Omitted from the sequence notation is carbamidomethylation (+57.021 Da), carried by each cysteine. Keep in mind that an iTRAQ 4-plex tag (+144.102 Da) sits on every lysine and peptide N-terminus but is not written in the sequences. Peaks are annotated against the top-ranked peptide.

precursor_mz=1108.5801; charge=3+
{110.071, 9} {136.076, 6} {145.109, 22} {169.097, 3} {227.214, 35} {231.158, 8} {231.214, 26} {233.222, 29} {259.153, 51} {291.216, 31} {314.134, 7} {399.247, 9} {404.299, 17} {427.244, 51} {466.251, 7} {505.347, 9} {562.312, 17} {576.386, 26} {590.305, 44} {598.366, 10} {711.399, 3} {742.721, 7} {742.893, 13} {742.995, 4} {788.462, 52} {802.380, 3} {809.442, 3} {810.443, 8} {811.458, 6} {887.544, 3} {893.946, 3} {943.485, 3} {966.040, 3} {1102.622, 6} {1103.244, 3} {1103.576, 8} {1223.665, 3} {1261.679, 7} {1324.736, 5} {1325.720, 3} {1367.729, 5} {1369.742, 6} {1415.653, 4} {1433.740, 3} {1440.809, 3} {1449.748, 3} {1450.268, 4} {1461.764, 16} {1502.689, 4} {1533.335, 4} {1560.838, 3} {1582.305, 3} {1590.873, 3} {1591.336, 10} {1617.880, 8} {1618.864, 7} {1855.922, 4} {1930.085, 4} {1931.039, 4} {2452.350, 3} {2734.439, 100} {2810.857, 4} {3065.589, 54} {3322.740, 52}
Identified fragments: none made
Leading candidate: unidentified

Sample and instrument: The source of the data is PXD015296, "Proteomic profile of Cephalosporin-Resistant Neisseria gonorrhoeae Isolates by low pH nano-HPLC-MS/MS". Taxonomy: Neisseria gonorrhoeae. The sample: material: cells; medium: GC agar; time: 20 h growth; extract: whole-cell lysate, tryptic peptides; itraq channels: reference strain ATCC 49226 (114) and three cephalosporin-resistant clinical isolates (115, 116, 117). Enzyme: trypsin. The instrument in this experiment was Q Exactive.